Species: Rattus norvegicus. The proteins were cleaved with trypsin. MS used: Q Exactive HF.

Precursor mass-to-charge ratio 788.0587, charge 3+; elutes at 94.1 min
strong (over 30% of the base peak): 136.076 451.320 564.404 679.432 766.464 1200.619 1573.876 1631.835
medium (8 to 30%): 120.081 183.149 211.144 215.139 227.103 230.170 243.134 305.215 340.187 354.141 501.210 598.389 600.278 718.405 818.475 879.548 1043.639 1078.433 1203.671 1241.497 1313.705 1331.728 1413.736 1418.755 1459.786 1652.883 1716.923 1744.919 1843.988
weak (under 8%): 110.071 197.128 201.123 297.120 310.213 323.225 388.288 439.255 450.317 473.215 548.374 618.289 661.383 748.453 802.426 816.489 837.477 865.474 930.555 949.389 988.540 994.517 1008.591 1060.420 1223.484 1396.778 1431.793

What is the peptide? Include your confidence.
{"EGQGFVSEDEYLEISDIK[+304.2071]": "99%"}

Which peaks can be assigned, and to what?
451.320 y1
766.464 y4
564.404 y2
136.076 immonium Y
679.432 y3
120.081 immonium F
1078.433 b10
1241.497 b11
879.548 y5
243.134 internal LE
501.210 b5-H2O
354.141 b4-H2O
215.139 internal LE-CO
305.215 cleaved tag
600.278 b6-H2O
1223.484 b11-H2O
1060.420 b10-H2O
1008.591 y6
618.289 b6
201.123 internal IS
297.120 b3-H2O
748.453 y4-H2O
949.389 b9

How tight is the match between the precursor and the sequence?
The calculated m/z is 788.0589, so the error is -0.2 ppm.

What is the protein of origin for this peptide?
Opioid-binding protein/cell adhesion molecule (Opcml, P32736), residues 176 to 193.

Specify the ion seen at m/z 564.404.
The annotation at m/z 564.404 is y2, which stands for the last 2 residues (IK), charge 1+.